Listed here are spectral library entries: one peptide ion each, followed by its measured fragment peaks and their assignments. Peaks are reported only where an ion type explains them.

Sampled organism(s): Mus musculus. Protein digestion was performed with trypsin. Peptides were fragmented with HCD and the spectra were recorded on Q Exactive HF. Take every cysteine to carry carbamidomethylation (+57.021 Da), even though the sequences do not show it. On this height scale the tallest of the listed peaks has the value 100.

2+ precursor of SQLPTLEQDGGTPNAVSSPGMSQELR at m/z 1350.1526
175.118 25 y1
216.097 57 b2
288.202 11 y2
294.180 7 internal-LPT-H2O
312.189 8 internal-LPT
329.180 29 b3
441.233 23 internal-PTLE
569.289 11 internal-PTLEQ
632.330 7 y5
684.321 23 internal-PTLEQD
769.408 8 b7
917.449 80 y8
1004.470 31 y9
1091.504 64 y10
1108.532 7 b11-H2O
1190.582 11 y11
1261.599 27 y12
1472.716 100 y14
1687.803 11 y17
1802.828 10 y18
1930.877 11 y19
2059.922 10 y20
Reliability: strong

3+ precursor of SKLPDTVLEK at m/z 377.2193
129.102 100 y1-H2O
130.086 47 y1-NH3
147.112 77 y1
216.133 17 b2
258.144 31 y2-H2O
276.155 23 y2
311.207 13 b3-H2O
326.171 10 internal-LPD
329.217 18 b3
389.239 26 y3
Reliability: very strong

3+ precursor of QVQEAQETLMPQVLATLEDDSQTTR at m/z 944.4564
175.119 15 y1
198.123 12 internal-PQ-CO
200.139 11 a2
226.118 100 internal-PQ
228.134 11 b2
258.108 11 internal-QE
325.186 58 internal-PQV
339.165 7 b3-NH3
357.161 6 internal-MPQ
377.214 11 y3
438.270 15 internal-PQVL
509.305 6 internal-PQVLA
592.300 21 y5
707.328 22 y6
795.354 6 b7-H2O
822.350 30 y7
896.406 14 b8-H2O
951.395 61 y8
1009.492 21 b9-H2O
1010.478 6 b9-NH3
1027.501 19 b9
1064.481 36 y9
1140.534 19 b10-H2O
1158.537 26 b10
1165.536 54 y10
1218.557 15 y11-H2O
1236.570 49 y11
1349.653 28 y12
1448.721 13 y13
1673.817 19 y15
Reliability: very strong